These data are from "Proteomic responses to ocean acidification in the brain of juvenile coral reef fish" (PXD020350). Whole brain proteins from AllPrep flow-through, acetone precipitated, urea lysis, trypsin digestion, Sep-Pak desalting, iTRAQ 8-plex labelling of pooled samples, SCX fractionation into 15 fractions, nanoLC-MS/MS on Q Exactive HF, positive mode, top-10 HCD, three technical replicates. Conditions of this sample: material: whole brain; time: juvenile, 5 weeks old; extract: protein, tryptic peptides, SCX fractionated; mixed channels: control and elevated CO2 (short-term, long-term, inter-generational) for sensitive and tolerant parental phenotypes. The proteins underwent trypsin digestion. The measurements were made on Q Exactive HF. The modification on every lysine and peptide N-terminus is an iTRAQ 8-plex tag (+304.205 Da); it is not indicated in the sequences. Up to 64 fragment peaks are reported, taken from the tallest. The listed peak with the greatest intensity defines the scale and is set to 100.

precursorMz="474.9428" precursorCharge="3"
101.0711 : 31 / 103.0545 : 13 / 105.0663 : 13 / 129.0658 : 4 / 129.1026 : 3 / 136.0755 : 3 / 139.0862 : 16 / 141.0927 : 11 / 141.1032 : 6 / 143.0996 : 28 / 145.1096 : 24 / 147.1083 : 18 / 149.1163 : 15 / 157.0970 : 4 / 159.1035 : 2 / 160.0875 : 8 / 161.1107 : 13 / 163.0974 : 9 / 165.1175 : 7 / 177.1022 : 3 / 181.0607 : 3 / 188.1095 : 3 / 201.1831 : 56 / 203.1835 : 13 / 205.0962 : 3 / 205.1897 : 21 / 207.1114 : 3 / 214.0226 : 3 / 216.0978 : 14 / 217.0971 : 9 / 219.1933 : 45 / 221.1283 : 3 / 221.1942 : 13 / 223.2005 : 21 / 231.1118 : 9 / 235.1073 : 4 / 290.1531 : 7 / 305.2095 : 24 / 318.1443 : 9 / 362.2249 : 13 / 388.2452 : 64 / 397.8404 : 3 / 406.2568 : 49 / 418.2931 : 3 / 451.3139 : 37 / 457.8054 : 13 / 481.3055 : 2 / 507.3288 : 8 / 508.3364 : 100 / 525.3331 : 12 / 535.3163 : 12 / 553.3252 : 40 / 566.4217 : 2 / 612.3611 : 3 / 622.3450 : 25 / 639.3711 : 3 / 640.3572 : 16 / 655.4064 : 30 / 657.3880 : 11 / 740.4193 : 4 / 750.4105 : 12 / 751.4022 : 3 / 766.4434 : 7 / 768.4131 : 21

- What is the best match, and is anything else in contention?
  TFSQFGK (0.99)

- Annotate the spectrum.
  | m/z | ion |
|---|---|
| 451.3139 | y1 |
| 508.3364 | y2 |
| 655.4064 | y3 |
| 406.2568 | b1 |
| 553.3252 | b2 |
| 640.3572 | b3 |
| 768.4131 | b4 |
| 766.4434 | y4-17 |
| 535.3163 | b2-18 |
| 622.3450 | b3-18 |
| 750.4105 | b4-18 |
| 525.3331 | a2 |
| 612.3611 | a3 |
| 740.4193 | a4 |
| 101.0711 | immonium Q |
| 305.2095 | whole tag |

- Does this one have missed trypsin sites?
  It has none.

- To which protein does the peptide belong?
  Heterogeneous nuclear ribonucleoprotein R (A0A3Q1FBT4), residues 360 to 366 (other genes whose proteins hold it: 1).